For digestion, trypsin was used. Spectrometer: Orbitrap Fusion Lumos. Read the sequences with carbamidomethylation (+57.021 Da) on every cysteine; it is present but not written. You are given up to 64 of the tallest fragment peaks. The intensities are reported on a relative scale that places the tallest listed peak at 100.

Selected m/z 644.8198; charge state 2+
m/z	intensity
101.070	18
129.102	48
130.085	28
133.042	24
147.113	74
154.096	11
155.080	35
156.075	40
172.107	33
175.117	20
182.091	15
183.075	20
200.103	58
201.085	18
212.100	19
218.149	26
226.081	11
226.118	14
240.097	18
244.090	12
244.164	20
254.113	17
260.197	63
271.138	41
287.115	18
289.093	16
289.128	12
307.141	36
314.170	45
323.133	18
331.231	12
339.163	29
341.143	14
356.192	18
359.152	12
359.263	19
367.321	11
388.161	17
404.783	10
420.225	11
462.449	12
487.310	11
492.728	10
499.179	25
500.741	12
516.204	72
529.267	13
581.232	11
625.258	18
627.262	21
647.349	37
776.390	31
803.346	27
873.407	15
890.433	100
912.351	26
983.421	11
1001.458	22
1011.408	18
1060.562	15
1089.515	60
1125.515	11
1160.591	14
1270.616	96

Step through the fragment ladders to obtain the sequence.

Neutral mass 1287.625 Da (precursor m/z 644.8198, 2+).

Stepping through the y ions from the C-terminus, beginning from water plus a proton (19.018):
y1 147.113: +128.095 = K
y2 260.197: +113.084 = L/I
y3 359.263: +99.066 = V
y5 647.349: +288.086 = a gap that may be C(+57.02) + Q (this step gives no order)
y6 776.390: +129.041 = E
y7 890.433: +114.043 = N
y9 1089.515: +199.082 = a gap that may be A + Q (this step gives no order)
The whole peptide (MH+) lies 199.12 above the last y ion, matching a gap that may be A + K (this step gives no order)

The b series is read from the N-terminus and starts from a proton (1.007):
b2 200.103: +199.096 = a gap that may be A + Q (this step gives no order)
b3 271.138: +71.035 = A

The complement of y 890.433 lies 128.07 from b 271.138: Q

So far the sequence reads <gap 199.096>AQNE<gap 288.086>VLK, with masses in place of the unread parts. L is written for L/I.

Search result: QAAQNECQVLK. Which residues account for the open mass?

199.096: QA, 199.096 by calculation
288.086: C[Carbamidomethyl]Q, 288.089 by calculation
The peptide's calculated mass is 1287.624 Da.

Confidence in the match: firm, 99%
Matched peaks: {"147.113": "y1", "260.197": "y2", "359.263": "y3", "647.349": "y5", "776.390": "y6", "890.433": "y7", "1089.515": "y9", "1160.591": "y10", "200.103": "b2", "271.138": "b3", "129.102": "y1-H2O", "130.085": "y1-NH3", "873.407": "y7-NH3", "1001.458": "y8-NH3", "500.741": "y8-H2O²⁺", "182.091": "b2-H2O", "183.075": "b2-NH3", "254.113": "b3-NH3", "625.258": "b6-NH3", "912.351": "b8-H2O", "1011.408": "b9-H2O", "1125.515": "b10-NH3", "101.070": "a1", "172.107": "a2", "226.081": "int NE-H2O", "244.090": "int NE", "289.093": "int CQ", "388.161": "int CQV", "133.042": "Imm-C(cam)"}